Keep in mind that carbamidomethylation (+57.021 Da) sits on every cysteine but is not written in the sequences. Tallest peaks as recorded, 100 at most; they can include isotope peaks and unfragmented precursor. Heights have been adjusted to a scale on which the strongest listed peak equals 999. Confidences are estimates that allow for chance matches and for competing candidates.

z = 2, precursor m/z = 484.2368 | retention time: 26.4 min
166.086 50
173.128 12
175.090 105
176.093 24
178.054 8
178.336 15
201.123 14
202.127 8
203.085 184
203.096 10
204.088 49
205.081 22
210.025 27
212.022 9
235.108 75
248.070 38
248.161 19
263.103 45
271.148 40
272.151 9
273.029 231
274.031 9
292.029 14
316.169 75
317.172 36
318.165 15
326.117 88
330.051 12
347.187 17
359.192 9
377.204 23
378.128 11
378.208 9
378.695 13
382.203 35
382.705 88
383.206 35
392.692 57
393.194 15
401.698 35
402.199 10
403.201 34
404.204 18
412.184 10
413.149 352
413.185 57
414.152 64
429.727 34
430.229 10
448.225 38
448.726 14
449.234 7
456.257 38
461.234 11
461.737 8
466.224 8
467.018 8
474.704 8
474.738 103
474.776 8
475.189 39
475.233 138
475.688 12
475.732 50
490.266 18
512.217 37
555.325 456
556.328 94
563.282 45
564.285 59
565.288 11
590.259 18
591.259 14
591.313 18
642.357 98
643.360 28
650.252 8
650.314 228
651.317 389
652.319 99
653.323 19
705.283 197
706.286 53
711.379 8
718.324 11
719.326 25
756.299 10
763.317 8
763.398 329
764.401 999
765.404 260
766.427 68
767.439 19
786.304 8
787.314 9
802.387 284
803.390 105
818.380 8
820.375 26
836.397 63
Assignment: RGELVSCF (very likely)
Elemental formula: C41H66N12O13S; Theoretical neutral mass: 966.4593 Da; Precursor mass error: -0.3 ppm; Observed mass: 966.459 Da
Matched peaks:
m/z 555.325: b5
m/z 413.149: y3
m/z 802.387: b7
m/z 475.233: parent-H2O^2
m/z 803.390: b7 M+1
m/z 642.357: b6
m/z 556.328: b5 M+1
m/z 326.117: y2
m/z 414.152: y3 M+1
m/z 392.692: b7-H2O^2
m/z 166.086: y1
m/z 475.732: parent-H2O^2 M+1
m/z 456.257: b4
m/z 512.217: y4
m/z 401.698: b7^2
m/z 643.360: b6 M+1
m/z 393.194: b7-H2O^2 M+1
m/z 402.199: b7^2 M+1

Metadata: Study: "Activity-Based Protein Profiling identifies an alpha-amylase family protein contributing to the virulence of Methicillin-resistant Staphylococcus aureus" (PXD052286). The sample was taken from Staphylococcus aureus. Sample conditions: strain: USA300 JE2; material: cells; medium: tryptic soy agar with 100 mM MgCl2; time: 24 h growth; extract: streptavidin enrichment of probe-labelled proteins. Protein cleavage by trypsin. Run on LTQ Orbitrap, fragmented with CID.